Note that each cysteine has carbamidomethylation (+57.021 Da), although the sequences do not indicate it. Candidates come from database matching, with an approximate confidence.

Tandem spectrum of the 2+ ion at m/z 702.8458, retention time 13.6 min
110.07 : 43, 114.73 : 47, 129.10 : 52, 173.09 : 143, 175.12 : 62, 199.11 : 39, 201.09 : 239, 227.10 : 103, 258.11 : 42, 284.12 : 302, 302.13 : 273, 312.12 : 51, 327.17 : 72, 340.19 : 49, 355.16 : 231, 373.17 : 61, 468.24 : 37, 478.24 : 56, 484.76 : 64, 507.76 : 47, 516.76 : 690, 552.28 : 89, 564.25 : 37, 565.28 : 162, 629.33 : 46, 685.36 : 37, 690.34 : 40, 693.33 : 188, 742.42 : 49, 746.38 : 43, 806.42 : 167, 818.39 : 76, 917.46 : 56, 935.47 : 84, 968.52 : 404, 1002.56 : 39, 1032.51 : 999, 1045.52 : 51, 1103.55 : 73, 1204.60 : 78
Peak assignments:
| m/z | ion |
|---|---|
| 173.09 | a2 |
| 175.12 | y1 |
| 199.11 | int. PE-CO |
| 201.09 | b2 |
| 227.10 | int. PE |
| 284.12 | b3-H2O |
| 302.13 | b3 |
| 340.19 | int. PEL |
| 355.16 | b4-H2O |
| 373.17 | b4 |
| 468.24 | int. PELQ |
| 478.24 | y4 |
| 484.76 | y9-CH4SO^2 |
| 507.76 | y9-H2O^2 |
| 516.76 | y9^2 |
| 552.28 | y10^2 |
| 565.28 | y5 |
| 629.33 | y6-CH4SO |
| 693.33 | y6 |
| 742.42 | y7-CH4SO |
| 806.42 | y7 |
| 935.47 | y8 |
| 968.52 | y9-CH4SO |
| 1032.51 | y9 |
| 1103.55 | y10 |
| 1204.60 | y11 |
Match: AETAPELQSGM[Oxidation]VR
Confidence in the match: 0.99
Mods: oxidation on M11 | Formula: C57H97N17O22S | Mass error: +4.0 ppm | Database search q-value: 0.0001 | Precursor neutral mass: 1403.677 Da | Residues whose order the peaks leave open: A1-E2, G10-V12

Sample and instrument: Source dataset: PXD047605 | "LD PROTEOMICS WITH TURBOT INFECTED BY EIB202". Taxon: Scophthalmus maximus. Experimental condition: material: liver lipid droplets; time: 48 hours post-injection; treatment: PBS injection (control). The proteins underwent trypsin digestion. The spectra come from Q Exactive HF, and fragmentation was by HCD.